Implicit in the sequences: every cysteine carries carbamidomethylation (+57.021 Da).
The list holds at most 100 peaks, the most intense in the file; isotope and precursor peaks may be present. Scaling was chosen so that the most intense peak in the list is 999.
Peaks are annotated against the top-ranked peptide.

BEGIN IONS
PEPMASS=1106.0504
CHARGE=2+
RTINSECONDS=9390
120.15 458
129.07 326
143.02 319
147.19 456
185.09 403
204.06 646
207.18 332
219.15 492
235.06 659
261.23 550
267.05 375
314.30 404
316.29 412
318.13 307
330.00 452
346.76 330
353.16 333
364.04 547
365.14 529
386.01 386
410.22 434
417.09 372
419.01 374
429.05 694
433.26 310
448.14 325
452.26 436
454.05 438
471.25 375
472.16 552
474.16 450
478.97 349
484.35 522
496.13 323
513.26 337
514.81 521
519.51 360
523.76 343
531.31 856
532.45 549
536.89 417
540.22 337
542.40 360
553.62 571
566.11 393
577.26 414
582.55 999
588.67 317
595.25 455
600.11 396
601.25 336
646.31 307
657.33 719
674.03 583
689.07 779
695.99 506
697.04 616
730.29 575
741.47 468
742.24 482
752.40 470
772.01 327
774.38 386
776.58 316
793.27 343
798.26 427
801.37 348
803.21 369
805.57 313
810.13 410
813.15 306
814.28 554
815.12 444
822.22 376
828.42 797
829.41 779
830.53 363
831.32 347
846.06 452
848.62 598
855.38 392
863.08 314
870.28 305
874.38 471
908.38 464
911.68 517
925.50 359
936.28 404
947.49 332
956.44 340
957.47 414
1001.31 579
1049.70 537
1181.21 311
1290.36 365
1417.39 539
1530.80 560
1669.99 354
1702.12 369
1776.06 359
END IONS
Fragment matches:
y4 531.31
y6 +PL 741.47
y7 +S 828.42
y8 +Q 956.44
y13 1530.80
b2 +AY 235.06
b3 +E 364.04
y4-H2O 513.26
a2 207.18
immonium F 120.15
What it could be:
  AYEFAVDQLAFQSPLPVCR | 90%
Calculated mass: 2210.0830 Da
Error: +1.5 ppm
Explained intensity: 12%
Backbone bonds with an ion: 7 of 18
Measured neutral mass: 2210.086 Da
Residues whose order the peaks leave open: A1-Y2, F4-V6, D7-F11, P14-L15, P16-R19

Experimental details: The peptides come from proteins digested with trypsin. Fragmentation type: HCD. The fragment scans are low resolution (about ±0.5 m/z).